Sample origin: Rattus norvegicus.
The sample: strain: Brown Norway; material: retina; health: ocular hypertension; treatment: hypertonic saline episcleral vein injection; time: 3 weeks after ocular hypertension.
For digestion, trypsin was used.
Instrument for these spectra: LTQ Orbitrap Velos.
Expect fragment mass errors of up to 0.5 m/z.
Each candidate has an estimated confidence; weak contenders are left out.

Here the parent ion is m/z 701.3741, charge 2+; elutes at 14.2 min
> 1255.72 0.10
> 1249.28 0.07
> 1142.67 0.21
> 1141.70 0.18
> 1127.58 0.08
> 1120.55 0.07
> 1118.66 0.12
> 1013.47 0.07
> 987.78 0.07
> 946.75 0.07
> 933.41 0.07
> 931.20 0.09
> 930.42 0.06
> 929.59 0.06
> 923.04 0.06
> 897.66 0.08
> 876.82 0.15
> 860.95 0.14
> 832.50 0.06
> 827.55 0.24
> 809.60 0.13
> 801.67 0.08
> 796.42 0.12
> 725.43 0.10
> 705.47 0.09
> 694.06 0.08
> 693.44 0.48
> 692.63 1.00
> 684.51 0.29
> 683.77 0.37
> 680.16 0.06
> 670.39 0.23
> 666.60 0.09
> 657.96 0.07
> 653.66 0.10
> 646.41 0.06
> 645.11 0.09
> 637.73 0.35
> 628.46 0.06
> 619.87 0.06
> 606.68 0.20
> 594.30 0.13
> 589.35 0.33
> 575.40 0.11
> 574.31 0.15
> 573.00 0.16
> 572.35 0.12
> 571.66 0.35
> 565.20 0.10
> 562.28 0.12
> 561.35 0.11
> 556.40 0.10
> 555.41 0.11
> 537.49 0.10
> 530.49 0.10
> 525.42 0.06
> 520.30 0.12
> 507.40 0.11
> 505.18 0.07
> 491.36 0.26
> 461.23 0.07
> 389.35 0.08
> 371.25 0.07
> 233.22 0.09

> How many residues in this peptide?
Number of residues: 12.

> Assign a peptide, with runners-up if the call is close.
FIEDTAAEKLHK [99%]

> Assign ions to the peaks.
525.42 y(4)
725.43 y(6) +AE
796.42 y(7) +A
897.66 y(8) +T
1141.70 y(10) +ED
571.66 y(10)(2+)
505.18 b(4)
1118.66 b(10)
1255.72 b(11) +H
233.22 a(2)
692.63 p-H2O(2+)